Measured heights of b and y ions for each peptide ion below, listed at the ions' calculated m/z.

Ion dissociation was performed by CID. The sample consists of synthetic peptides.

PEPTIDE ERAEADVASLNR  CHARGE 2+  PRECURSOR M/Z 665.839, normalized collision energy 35
286.1510 5 b2
289.1619 2 y2
330.1954 1 y6 2+
336.6510 1 b6 2+
357.1881 3 b3
386.1852 1 b7 2+
402.2459 2 y3
421.7038 1 b8 2+
423.2274 1 y8 2+
465.2198 1 b9 2+
486.2307 12 b4
489.2780 7 y4
523.2673 1 y10 2+
557.2678 4 b5
560.3151 13 y5
601.3178 100 y11 2+
659.3835 77 y6
672.2947 47 b6
771.3632 5 b7
774.4105 10 y7
842.4003 8 b8
845.4476 24 y8
929.4323 5 b9
974.4902 7 y9
1042.5164 5 b10
1045.5272 21 y10
1156.5593 8 b11
1201.6284 1 y11

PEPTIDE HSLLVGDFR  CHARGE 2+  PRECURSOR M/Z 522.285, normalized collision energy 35
175.1190 3 y1
225.0982 8 b2
226.1368 1 b4 2+
247.6215 1 y4 2+
297.1557 1 y5 2+
304.1818 2 b6 2+
322.1874 100 y2
338.1823 6 b3
361.6952 1 b7 2+
410.2398 1 y7 2+
435.2294 1 b8 2+
437.2143 1 y3
451.2664 10 b4
453.7558 1 y8 2+
494.2358 12 y4
550.3348 6 b5
593.3042 13 y5
607.3562 2 b6
706.3882 20 y6
722.3832 67 b7
819.4723 13 y7
869.4516 1 b8
906.5043 14 y8

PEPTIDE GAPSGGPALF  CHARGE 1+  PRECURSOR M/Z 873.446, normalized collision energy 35
279.1703 1 y2
313.1506 1 b4
350.2074 1 y3
370.1721 1 b5
427.1936 1 b6
447.2602 10 y4
504.2816 3 y5
524.2463 4 b7
561.3031 4 y6
595.2834 10 b8
648.3351 1 y7
708.3675 79 b9
745.3879 100 y8
816.4250 1 y9

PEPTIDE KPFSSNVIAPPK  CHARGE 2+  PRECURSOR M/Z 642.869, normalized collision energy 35
226.1550 12 b2
244.1656 14 y2
331.1689 1 b6 2+
341.2183 85 y3
369.7291 1 y7 2+
373.2234 2 b3
412.2554 19 y4
413.2451 4 y8 2+
437.2451 1 b8 2+
460.2554 3 b4
472.7636 2 b9 2+
521.2900 2 b10 2+
525.3395 6 y5
530.2953 4 y10 2+
547.2875 3 b5
569.8164 10 b11 2+
578.8217 71 y11 2+
624.4079 16 y6
661.3304 1 b6
738.4509 4 y7
760.3988 8 b7
825.4828 8 y8
873.4828 21 b8
912.5149 39 y9
944.5200 100 b9
1041.5728 9 b10
1059.5834 38 y10
1138.6255 2 b11
1156.6361 44 y11

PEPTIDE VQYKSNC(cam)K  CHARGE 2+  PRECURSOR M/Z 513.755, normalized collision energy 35
147.1128 1 y1
228.1343 26 b2
260.1499 1 b4 2+
307.1435 4 y2
318.6603 1 y5 2+
391.1976 7 b3
400.1920 9 y6 2+
421.1864 4 y3
440.7027 1 b7 2+
464.2213 13 y7 2+
508.2184 19 y4
519.2925 1 b4
606.3246 2 b5
636.3134 22 y5
720.3675 2 b6
799.3767 100 y6
880.3982 5 b7
927.4353 2 y7

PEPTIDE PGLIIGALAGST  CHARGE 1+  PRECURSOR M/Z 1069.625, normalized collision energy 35
335.1561 1 y4
381.2496 15 b4
448.2402 1 y5
494.3337 22 b5
519.2773 1 y6
551.3552 8 b6
576.2988 5 y7
622.3923 51 b7
689.3828 15 y8
735.4763 74 b8
802.4669 4 y9
806.5134 100 b9
863.5349 50 b10
915.5510 2 y10
950.5670 63 b11
972.5724 1 y11

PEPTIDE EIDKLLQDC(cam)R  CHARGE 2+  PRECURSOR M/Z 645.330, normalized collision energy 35
243.1339 1 b2
300.1736 1 b5 2+
335.1496 100 y2
346.1632 1 y5 2+
358.1609 2 b3
450.1765 16 y3
466.7527 23 y7 2+
478.2584 1 b8 2+
486.2558 7 b4
524.2662 25 y8 2+
558.2737 1 b9 2+
578.2351 32 y4
580.8082 12 y9 2+
599.3399 17 b5
691.3192 69 y5
712.4240 9 b6
804.4033 53 y6
840.4825 6 b7
932.4982 7 y7
955.5095 63 b8
1047.5251 10 y8
1115.5402 2 b9
1160.6093 1 y9

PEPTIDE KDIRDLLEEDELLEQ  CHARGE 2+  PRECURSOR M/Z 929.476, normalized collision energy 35
276.1190 1 y2
357.2133 1 b3
389.2031 3 y3
427.7584 1 b7 2+
492.2797 1 b8 2+
502.2871 2 y4
513.3143 3 b4
556.8010 1 b9 2+
614.3144 5 b10 2+
628.3413 8 b5
631.3297 3 y5
678.8357 7 b11 2+
735.3777 26 b12 2+
741.4254 7 b6
746.3567 1 y6
751.3727 1 y12 2+
791.9198 45 b13 2+
807.9147 2 y13 2+
854.5094 17 b7
856.4411 100 b14 2+
865.4282 3 y14 2+
875.3993 3 y7
983.5520 22 b8
1004.4418 3 y8
1112.5946 15 b9
1117.5259 1 y9
1227.6216 26 b10
1230.6100 3 y10
1345.6370 1 y11
1356.6642 11 b11
1469.7482 20 b12
1501.7380 1 y12
1582.8323 19 b13
1614.8221 15 y13
1711.8749 5 b14
1729.8490 2 y14

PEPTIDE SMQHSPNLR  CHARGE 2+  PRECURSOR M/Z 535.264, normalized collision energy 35
175.1190 4 y1
219.0798 6 b2
242.6023 1 b4 2+
250.1530 1 y4 2+
286.1183 1 b5 2+
288.2030 2 y2
293.6690 1 y5 2+
347.1384 6 b3
362.1985 23 y6 2+
391.6661 1 b7 2+
402.2459 3 y3
426.2278 13 y7 2+
448.2082 1 b8 2+
484.1973 32 b4
491.7480 10 y8 2+
499.2987 68 y4
571.2293 32 b5
586.3307 100 y5
668.2820 1 b6
723.3896 93 y6
782.3250 2 b7
851.4482 18 y7
895.4091 6 b8
982.4887 1 y8

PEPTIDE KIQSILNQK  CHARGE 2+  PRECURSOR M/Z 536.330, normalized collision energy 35
229.1421 1 b4 2+
242.1863 14 b2
251.6528 1 y4 2+
275.1714 6 y2
308.1949 1 y5 2+
342.2262 1 b6 2+
351.7109 1 y6 2+
370.2449 12 b3
389.2143 33 y3
399.2476 2 b7 2+
415.7402 2 y7 2+
457.2769 5 b4
463.2769 9 b8 2+
472.2822 6 y8 2+
502.2984 44 y4
570.3610 30 b5
615.3824 15 y5
683.4450 36 b6
702.4145 68 y6
797.4880 14 b7
830.4730 100 y7
925.5466 20 b8
943.5571 93 y8

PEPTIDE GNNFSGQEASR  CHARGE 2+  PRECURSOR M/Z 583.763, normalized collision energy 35
172.0717 2 b2
175.1190 2 y1
262.1510 13 y2
286.1146 5 b3
324.1590 1 y6 2+
333.1881 10 y3
367.6750 1 y7 2+
433.1830 25 b4
441.2092 1 y8 2+
462.2307 16 y4
498.2307 20 y9 2+
520.2150 9 b5
555.2521 1 y10 2+
577.2365 1 b6
590.2892 5 y5
647.3107 40 y6
705.2951 3 b7
734.3428 100 y7
834.3376 3 b8
881.4112 23 y8
905.3748 4 b9
992.4068 2 b10
995.4541 6 y9

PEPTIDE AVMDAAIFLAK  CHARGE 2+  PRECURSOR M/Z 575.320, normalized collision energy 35
171.1128 6 b2
218.1499 6 y2
296.1969 1 y5 2+
302.1533 7 b3
331.2340 7 y3
367.2340 1 y7 2+
417.1802 23 b4
424.7475 1 y8 2+
478.3024 39 y4
488.2173 17 b5
490.2677 100 y9 2+
539.8019 5 y10 2+
559.2545 19 b6
591.3865 28 y5
662.4236 47 y6
672.3385 20 b7
733.4607 55 y7
819.4069 8 b8
848.4876 66 y8
932.4910 10 b9
979.5281 92 y9
1003.5281 9 b10
1078.5966 1 y10